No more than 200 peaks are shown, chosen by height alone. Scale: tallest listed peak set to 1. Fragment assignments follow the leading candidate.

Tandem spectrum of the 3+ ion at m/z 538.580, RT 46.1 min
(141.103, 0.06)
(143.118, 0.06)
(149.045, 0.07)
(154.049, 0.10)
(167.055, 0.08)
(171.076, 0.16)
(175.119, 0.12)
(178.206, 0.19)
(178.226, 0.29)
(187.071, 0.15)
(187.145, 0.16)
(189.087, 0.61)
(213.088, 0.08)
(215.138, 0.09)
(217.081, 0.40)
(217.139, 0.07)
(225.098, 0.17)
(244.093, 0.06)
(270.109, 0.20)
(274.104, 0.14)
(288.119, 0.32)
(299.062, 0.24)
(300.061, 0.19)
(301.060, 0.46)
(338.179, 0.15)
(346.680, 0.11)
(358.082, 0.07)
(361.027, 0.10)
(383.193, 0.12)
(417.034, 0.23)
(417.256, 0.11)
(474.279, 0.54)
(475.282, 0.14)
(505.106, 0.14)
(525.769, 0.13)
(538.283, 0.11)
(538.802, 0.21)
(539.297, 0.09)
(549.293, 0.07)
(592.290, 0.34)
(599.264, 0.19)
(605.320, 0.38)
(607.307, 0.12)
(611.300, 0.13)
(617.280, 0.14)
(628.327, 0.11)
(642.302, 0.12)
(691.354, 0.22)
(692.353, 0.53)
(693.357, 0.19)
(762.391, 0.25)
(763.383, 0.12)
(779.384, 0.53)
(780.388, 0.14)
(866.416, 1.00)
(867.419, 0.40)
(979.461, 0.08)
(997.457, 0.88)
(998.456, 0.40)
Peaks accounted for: 175.119 is y1 +R, 417.256 is y2 +K(+114.04), 474.279 is y3 +G, 605.320 is y4 +M, 692.353 is y5 +S, 346.680 is y5 2+, 779.384 is y6 +S, 866.416 is y7 +S, 997.457 is y8 +M, 217.081 is b2 +SE, 274.104 is b3 +G, 617.280 is b6 +ETI, 599.264 is b6-H2O, 189.087 is a2, 187.071 is internal EG, 187.145 is internal TI-CO, 215.138 is internal TI, 270.109 is internal GET-H2O, 288.119 is internal GET, 475.282 is y3 isotope, 693.357 is y5 isotope, 780.388 is y6 isotope, 867.419 is y7 isotope, 998.456 is y8 isotope
Peptide call: SEGETIMSSSMGK(+114.04)R
Match confidence: 99%
Alternatives: none
Mods: a diglycine remnant of ubiquitin on K13
Monoisotopic mass: 1612.7185 Da
Explained intensity: 60%
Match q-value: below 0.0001
Protein: Coatomer subunit delta (ARCN1, P48444)
Location: 244-257
Organism: Homo sapiens
Observed mass: 1612.718 Da
Order taken from the database: S1-E2, E4-I6

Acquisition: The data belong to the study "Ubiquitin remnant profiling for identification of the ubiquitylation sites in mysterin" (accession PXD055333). Organism of origin: Homo sapiens. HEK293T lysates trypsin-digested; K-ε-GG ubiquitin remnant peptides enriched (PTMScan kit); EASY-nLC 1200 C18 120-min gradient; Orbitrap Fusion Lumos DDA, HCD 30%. Sample details: strain: HEK293T; material: cells; genotype: mysterin RING finger mutant (H4014N) overexpression; extract: K-ε-GG ubiquitin remnant peptide enrichment. enzyme=trypsin. Fragmentation by HCD; spectra measured on Orbitrap Fusion Lumos.